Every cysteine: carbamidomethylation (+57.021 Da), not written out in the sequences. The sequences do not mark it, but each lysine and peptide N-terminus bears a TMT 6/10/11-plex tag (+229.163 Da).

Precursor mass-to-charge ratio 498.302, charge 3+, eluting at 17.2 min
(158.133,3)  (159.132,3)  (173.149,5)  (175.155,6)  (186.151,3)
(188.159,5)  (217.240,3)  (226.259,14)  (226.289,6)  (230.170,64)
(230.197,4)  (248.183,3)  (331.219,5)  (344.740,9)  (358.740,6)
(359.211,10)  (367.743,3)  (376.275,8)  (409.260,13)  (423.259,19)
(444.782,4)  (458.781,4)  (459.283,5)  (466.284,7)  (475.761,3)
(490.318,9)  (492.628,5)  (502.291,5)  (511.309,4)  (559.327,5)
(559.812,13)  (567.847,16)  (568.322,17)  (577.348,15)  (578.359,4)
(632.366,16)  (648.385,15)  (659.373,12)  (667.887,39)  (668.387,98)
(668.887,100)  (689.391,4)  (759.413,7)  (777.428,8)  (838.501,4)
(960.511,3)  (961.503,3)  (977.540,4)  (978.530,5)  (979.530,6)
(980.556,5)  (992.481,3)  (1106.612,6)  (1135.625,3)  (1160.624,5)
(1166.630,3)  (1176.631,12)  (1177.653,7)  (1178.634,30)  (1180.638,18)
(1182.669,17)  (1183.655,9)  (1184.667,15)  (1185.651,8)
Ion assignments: 230.170 (tag ion), 331.219 (a1), 358.740 (b2(2+)), 359.211 (b1), 376.275 (y1), 423.259 (b3(2+)), 458.781 (b4(2+)), 490.318 (y2), 492.628 (parent-NH3(3+)), 502.291 (b5(2+)), 567.847 (y6(2+)), 577.348 (y3), 648.385 (y4), 759.413 (y5-H2O), 777.428 (y5)
Peptide: EKEASNK
Conf.: very strong
Elemental formula: C56[13C]12H116N13[15N]3O20
Calculated mass: 1491.8865 Da
Cleavages seen: 6 of 6
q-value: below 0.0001
Protein match: Inositol polyphosphate 5-phosphatase OCRL (OCRL, Q01968)
Protein's organism: Homo sapiens

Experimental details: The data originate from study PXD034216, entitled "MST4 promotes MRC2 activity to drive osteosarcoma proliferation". Organism: Homo sapiens. Cell pellets lysed in SDT buffer, FASP trypsin digestion, TMT 6-plex labelling, high-pH reverse-phase fractionation, nanoLC C18 separation, Orbitrap data-dependent top10 HCD acquisition in positive mode. The sample: strain: SaOS-2; material: osteosarcoma cells; tmt mix: MST4 overexpression and empty vector control, three replicates each. The digesting enzyme was trypsin. These are HCD spectra acquired on Orbitrap Fusion.